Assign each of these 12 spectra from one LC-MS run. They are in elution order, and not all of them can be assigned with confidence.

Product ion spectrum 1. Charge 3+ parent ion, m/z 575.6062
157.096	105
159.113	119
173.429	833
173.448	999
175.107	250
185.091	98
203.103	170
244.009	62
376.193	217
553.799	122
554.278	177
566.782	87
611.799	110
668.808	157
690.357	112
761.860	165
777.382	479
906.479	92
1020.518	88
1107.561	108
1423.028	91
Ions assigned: y3 +SNR (376.193); y6 +SNI (690.357); y7 +S (777.382); y9 +N(deam)K (1020.518); y10 +S (1107.561); y10^2 (554.278); y12^2 +ND (668.808); y14^2 +SV (761.860); b2 +TT (203.103); b2-18 (185.091); a2 (175.107)
First choice: TTSVNDSN(deam)KSSNISNR
Est. probability: 85%
Could also be: anything else 15%
Modifications: deamidation on N8

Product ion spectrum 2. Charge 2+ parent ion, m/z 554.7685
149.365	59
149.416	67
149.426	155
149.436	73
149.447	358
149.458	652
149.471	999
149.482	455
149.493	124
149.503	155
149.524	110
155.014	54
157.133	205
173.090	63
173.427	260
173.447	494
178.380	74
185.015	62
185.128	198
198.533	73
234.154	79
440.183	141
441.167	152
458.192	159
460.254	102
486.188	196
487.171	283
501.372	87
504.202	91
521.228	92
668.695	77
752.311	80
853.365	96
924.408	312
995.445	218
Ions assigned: y4 (460.254); y6 +M(diox)E (752.311); y7 +T (853.365); y8 +A (924.408); y9 +A (995.445); b2 +IA (185.128); a2 (157.133)
First choice: IAATM(diox)ENAQK
Est. probability: 90%
Modifications: dioxidation on M5

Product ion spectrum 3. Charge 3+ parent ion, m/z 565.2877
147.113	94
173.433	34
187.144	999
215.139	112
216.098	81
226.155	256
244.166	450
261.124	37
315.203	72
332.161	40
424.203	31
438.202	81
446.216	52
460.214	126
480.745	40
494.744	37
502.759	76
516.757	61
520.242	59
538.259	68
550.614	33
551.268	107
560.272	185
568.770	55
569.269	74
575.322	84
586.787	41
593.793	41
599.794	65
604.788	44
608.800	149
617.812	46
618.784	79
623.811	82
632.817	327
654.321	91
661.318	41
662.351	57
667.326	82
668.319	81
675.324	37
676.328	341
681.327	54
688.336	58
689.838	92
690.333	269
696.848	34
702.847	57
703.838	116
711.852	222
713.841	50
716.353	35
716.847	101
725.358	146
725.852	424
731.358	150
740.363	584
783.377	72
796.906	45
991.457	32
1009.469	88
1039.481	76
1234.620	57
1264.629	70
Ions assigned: y1 +K (147.113); y2 +P (244.166); y3 +A (315.203); y5 +PY (575.322); y6 +S (662.351); y9 +PE(ca)L (1039.481); y9^2 (520.242); y11 +PK (1264.629); y11^2 (632.817); y12^2 +Q (696.848); y13^2 +S (740.363); y14^2 +I (796.906); b2 +TI (215.139); b8^2 (460.214); b9^2 +L (516.757); b10^2 +S (560.272); b11^2 +P (608.800); b12^2 +Y (690.333); b13^2 +A (725.852); y2-18 (226.155); y11-18^2 (623.811); y12-17^2 (688.336); y13-18^2 (731.358); b10-18^2 (551.268); b11-18^2 (599.794); b12-18^2 (681.327); b13-18^2 (716.847); a2 (187.144); int SQ (216.098); int PY (261.124); int PYA (332.161)
First choice: TISQPKPELSPYAPK, carrying a calcium ion in place of two protons (+37.947 Da) at an undetermined site
Est. probability: 90%

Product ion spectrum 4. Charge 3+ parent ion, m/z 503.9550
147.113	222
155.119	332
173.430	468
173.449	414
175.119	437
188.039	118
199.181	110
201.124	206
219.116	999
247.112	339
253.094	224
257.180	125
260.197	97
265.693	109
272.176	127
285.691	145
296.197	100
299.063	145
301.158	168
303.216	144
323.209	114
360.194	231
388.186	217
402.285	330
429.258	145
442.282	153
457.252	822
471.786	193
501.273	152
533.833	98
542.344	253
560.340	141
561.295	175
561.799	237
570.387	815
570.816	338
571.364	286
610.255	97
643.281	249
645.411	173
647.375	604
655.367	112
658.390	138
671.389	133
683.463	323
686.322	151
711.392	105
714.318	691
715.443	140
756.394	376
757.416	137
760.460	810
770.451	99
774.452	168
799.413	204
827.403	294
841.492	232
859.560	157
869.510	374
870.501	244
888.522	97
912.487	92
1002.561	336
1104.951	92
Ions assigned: none
First choice: no peptide assigned

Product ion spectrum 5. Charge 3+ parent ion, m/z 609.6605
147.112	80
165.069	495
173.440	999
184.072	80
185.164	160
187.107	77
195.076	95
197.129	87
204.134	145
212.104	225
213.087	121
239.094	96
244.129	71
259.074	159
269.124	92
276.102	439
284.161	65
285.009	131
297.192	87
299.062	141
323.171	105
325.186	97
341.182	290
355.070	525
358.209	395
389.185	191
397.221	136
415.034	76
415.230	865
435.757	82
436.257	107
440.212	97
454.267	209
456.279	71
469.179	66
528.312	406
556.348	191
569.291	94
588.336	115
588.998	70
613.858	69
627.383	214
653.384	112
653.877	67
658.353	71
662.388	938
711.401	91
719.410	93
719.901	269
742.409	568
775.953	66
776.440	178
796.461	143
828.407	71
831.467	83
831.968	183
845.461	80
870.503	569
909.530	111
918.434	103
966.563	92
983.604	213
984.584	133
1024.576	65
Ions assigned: y1 +K (147.112); y2 +G (204.134); y4 +PG (358.209); y5 +G (415.230); y6 +I (528.312); y7 +V (627.383); y8 +D (742.409); y9 +K (870.503); y9^2 (435.757); y11^2 +KI (556.348); y12^2 +D (613.858); y13^2 +P (662.388); y14^2 +N(deam) (719.901); y15^2 +I (776.440); b2 +M(ox)Q (276.102); b3 +I (389.185); y2-17 (187.107); y3-17 (244.129); y4-17 (341.182); y10-17 (966.563); y13-18^2 (653.384); y13-17^2 (653.877); y16-18^2 (831.467); b2-64 (212.104); b2-17 (259.074); b3-64 (325.186); b4-64 (440.212); int N(deam)P (213.087); int GPGG (269.124); int PDKI (454.267); int IKDV (456.279)
First choice: M(ox)QIN(deam)PDKIKDVIGPGGK
Est. probability: 99%
Modifications: oxidation on M1 and deamidation on N4

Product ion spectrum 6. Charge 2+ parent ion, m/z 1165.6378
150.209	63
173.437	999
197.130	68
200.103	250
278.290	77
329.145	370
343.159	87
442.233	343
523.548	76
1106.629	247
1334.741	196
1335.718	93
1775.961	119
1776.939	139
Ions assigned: y10 (1106.629); y12 +VE (1334.741); y16 (1775.961); b2 +AQ (200.103); b3 +E (329.145); b4 +L (442.233)
First choice: AQELIN(deam)NIVVEPEVGKTYKGK
Est. probability: 45%
Could also be: AQELINN(deam)IVVEPEVGKTYKGK 40%; anything else 15%

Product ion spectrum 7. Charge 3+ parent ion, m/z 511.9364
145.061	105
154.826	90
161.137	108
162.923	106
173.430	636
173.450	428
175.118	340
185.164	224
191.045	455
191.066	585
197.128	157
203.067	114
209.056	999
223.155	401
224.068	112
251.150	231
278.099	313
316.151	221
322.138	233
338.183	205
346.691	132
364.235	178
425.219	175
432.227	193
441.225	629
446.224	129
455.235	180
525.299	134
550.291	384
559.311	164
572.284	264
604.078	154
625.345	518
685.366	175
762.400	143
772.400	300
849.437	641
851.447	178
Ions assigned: y1 +R (175.118); y3 +HE (441.225); y5 +IA (625.345); y6 +H (762.400); y7 +S (849.437); y7^2 (425.219); y9^2 +HI (550.291); b2 +E(na)G (209.056); b3 +L (322.138); b5 +LH (572.284); b6 +I (685.366); b7 +S (772.400); b8^2 +H (455.235); b2-18 (191.045); b8-18^2 (446.224); int LH-28 (223.155); int LH (251.150); int HIS (338.183); int LLH (364.235)
First choice: EGLLHISHIAHER, carrying a sodium ion in place of a proton (+21.982 Da) at an undetermined site
Est. probability: 90%

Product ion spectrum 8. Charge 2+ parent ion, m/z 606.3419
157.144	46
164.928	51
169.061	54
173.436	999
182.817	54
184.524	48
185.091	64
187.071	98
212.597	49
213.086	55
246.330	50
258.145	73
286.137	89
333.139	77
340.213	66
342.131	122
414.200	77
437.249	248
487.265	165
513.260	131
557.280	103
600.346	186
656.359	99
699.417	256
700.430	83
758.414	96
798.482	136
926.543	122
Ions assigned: y5 (487.265); y6 +I (600.346); y7 +V (699.417); y8 +V (798.482); y9 +Q (926.543); b2 +(ac)-SG (187.071); b3 +V (286.137); b4 +Q (414.200); b5 +V (513.260); b2-18 (169.061); a3 (258.145)
First choice: (ac)-SGVQVVIGTPGR
Est. probability: 90%
Modifications: acetylation on the N-terminus

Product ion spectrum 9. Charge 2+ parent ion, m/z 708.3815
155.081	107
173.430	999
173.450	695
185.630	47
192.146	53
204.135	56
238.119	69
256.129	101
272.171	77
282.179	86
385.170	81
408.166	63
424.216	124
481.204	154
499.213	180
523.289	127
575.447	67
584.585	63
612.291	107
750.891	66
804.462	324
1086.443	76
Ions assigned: y2 +GK (204.135); y4 +GY (424.216); y5 +V (523.289); y8 +PAI (804.462); b2 +(+26)-AG (155.081); b3 +T (256.129); b4 +E (385.170); b5 +N (499.213); b6 +I (612.291); b3-18 (238.119); b5-18 (481.204); int IPA (282.179)
First choice: (+26)-AGTENIPAIVGYGK
Est. probability: 85%
Could also be: anything else 15%
Modifications: an acetaldehyde adduct on the N-terminus

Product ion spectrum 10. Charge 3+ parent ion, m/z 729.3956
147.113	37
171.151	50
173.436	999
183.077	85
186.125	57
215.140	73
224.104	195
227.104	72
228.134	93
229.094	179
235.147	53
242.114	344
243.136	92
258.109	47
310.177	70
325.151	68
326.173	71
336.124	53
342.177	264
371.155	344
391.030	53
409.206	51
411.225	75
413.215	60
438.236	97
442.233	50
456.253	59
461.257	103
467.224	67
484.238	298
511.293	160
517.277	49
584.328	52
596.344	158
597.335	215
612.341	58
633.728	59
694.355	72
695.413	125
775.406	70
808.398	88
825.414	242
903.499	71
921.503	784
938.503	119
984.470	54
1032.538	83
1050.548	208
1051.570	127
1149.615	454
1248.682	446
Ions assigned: y1 +K (147.113); y2 +Y (310.177); y3 +T (411.225); y5 +GK (596.344); y6 +V (695.413); y8 +PE (921.503); y8^2 (461.257); y9 +E (1050.548); y10 +V (1149.615); y11 +V (1248.682); b2 +(ac)-AQ (242.114); b3 +E (371.155); b4 +L (484.238); b5 +I (597.335); b7 +NN (825.414); b8 +I (938.503); y8-18 (903.499); y9-18 (1032.538); b2-18 (224.104); b7-17 (808.398); int GK (186.125); int EL-28 (215.140); int EP (227.104); int IN (228.134); int NN (229.094); int EL (243.136); int QE (258.109); int VEP (326.173); int INN (342.177); int PEVGKT (612.341)
First choice: (ac)-AQELINNIVVEPEVGKTYK
Est. probability: 90%
Modifications: acetylation on the N-terminus

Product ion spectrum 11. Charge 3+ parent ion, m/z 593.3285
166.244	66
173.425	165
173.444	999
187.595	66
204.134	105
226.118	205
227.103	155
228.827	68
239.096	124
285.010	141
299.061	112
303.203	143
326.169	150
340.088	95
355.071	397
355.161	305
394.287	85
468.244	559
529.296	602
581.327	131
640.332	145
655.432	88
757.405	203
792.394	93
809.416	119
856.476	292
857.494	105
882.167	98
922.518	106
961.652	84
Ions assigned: y2 +GK (204.134); y3 +V (303.203); y5 +PE (529.296); y7 +VE (757.405); y8 +V (856.476); b2 +(+26)-AQ (226.118); b3 +E (355.161); b4 +L (468.244); b5 +I (581.327); b7 +NN (809.416); y6-18 (640.332); b7-17 (792.394); int EP (227.103); int VEP (326.169)
First choice: (+26)-AQELINNIVVEPEVGK
Est. probability: 90%
Modifications: an acetaldehyde adduct on the N-terminus

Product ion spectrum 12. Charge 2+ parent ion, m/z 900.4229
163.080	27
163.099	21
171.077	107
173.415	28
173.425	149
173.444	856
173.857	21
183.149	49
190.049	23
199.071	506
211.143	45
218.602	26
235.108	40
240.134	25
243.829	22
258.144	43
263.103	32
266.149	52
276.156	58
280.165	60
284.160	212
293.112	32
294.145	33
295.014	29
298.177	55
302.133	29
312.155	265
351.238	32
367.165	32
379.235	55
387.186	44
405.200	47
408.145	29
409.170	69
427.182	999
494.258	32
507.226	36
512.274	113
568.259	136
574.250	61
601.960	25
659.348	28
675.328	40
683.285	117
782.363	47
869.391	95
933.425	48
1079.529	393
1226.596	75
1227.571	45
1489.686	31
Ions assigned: y2 +EK (276.156); y3 +E (405.200); y4 +Y (568.259); y5 +D (683.285); y6 +V (782.363); y7 +S (869.391); y9 +PL (1079.529); y10 +F (1226.596); b2 +(+26)-DG (199.071); b3 +I (312.155); b4 +D (427.182); b5 +F (574.250); y2-18 (258.144); y3-18 (387.186); b3-18 (294.145); b4-18 (409.170); a2 (171.077); a3 (284.160); int PL-28 (183.149); int PL (211.143); int DF-28 (235.108); int DF (263.103); int PLS-18 (280.165); int YE (293.112); int PLS (298.177); int SVD (302.133); int DFFP (507.226); int PLSVD (512.274)
First choice: (+26)-DGIDFFPLSVDYEEK
Est. probability: 90%
Modifications: an acetaldehyde adduct on the N-terminus

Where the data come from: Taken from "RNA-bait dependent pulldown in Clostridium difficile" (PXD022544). The sample derives from Clostridioides difficile 630. Sample conditions: strain: 630; material: cell lysate; extract: RNA-bait pull-down eluate (streptavidin beads). Digestion enzyme: trypsin. MS/MS on Orbitrap Fusion, fragmentation by HCD.